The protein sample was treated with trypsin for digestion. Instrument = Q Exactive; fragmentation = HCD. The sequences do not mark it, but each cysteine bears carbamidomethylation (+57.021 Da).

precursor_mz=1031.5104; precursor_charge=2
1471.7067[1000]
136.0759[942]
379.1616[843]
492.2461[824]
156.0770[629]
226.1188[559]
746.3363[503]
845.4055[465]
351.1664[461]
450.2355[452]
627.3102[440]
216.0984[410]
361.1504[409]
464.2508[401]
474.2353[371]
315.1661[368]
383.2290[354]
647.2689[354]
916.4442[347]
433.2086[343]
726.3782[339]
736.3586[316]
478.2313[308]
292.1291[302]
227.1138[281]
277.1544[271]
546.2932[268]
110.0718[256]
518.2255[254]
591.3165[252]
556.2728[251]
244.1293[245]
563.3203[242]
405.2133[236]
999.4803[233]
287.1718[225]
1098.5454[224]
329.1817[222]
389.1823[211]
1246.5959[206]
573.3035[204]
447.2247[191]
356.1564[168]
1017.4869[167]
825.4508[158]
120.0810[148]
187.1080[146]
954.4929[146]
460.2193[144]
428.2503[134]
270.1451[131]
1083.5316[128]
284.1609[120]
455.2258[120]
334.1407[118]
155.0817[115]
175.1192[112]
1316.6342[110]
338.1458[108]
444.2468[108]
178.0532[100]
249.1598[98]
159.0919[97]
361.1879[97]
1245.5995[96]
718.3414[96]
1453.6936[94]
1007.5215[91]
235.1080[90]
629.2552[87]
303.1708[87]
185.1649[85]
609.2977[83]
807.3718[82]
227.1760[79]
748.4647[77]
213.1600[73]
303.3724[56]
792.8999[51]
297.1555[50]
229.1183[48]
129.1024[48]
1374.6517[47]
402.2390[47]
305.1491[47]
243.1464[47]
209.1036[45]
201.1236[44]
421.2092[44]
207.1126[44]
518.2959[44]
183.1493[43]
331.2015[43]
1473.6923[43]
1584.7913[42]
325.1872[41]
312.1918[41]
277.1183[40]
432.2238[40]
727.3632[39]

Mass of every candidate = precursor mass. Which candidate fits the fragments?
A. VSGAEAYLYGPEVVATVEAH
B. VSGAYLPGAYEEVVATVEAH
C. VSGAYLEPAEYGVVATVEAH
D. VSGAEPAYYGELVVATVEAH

The peptide is VSGAYLPGAYEEVVATVEAH (B). Tally of matched b and y ions: 12 for A, 21 for B, 19 for C and 11 for D.

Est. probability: 0.99
What each peak is: {"156.0770": "y1 +H", "227.1138": "y2 +A", "356.1564": "y3 +E", "455.2258": "y4 +V", "556.2728": "y5 +T", "627.3102": "y6 +A", "726.3782": "y7 +V", "825.4508": "y8 +V", "954.4929": "y9 +E", "1083.5316": "y10 +E", "1246.5959": "y11 +Y", "1374.6517": "y13 +GA", "1471.7067": "y14 +P", "736.3586": "y14^2", "1584.7913": "y15 +L", "792.8999": "y15^2", "187.1080": "b2 +VS", "244.1293": "b3 +G", "315.1661": "b4 +A", "478.2313": "b5 +Y", "591.3165": "b6 +L", "209.1036": "y2-18", "338.1458": "y3-18", "609.2977": "y6-18", "1453.6936": "y14-18", "226.1188": "b3-18", "297.1555": "b4-18", "460.2193": "b5-18", "573.3035": "b6-18", "287.1718": "a4", "450.2355": "a5", "563.3203": "a6", "216.0984": "internal SGA", "292.1291": "internal GAY", "379.1616": "internal SGAY", "389.1823": "internal PGAY", "405.2133": "internal GAYL", "518.2255": "internal PGAYE", "647.2689": "internal PGAYEE", "110.0718": "imm(H)", "136.0759": "imm(Y)"}